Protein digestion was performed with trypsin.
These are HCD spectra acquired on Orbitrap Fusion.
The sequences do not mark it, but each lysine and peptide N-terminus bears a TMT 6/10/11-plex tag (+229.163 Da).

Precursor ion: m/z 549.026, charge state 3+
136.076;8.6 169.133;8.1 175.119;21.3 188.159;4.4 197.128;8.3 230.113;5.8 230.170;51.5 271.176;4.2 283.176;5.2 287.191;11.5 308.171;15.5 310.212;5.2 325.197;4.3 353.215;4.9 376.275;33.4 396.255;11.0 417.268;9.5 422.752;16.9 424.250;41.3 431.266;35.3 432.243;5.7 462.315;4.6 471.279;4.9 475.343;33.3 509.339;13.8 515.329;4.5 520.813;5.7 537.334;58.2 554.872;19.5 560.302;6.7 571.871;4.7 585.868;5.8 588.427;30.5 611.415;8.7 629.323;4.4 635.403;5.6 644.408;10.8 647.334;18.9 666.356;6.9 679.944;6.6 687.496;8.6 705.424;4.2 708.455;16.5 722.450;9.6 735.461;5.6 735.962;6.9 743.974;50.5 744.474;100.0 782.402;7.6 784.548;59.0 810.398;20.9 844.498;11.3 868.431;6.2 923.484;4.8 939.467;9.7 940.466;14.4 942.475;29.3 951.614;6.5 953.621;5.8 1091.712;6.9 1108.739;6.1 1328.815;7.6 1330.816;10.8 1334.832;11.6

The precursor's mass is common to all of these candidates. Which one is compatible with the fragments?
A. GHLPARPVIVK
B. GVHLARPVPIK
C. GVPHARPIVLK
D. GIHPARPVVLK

Choice A (GHLPARPVIVK). Compare the matched b and y ions: 17 for A, 4 for B, 5 for C and 13 for D.

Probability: 99%
Fragment assignments: 376.275 y1 | 475.343 y2 | 588.427 y3 | 687.496 y4 | 784.548 y5 | 1108.739 y8 | 554.872 y8++ | 611.415 y9++ | 679.944 y10++ | 287.191 b1 | 424.250 b2 | 537.334 b3 | 705.424 b5 | 353.215 b5++ | 431.266 b6++ | 585.868 b9++ | 635.403 b10++ | 462.315 y6-NH3++ | 1091.712 y8-NH3 | 844.498 b6-NH3 | 422.752 b6-NH3++ | 471.279 b7-NH3++ | 520.813 b8-NH3++ | 396.255 a2 | 509.339 a3 | 169.133 internal-PV-CO | 197.128 internal-PV | 310.212 internal-PVI | 325.197 internal-PAR | 230.170 tag ion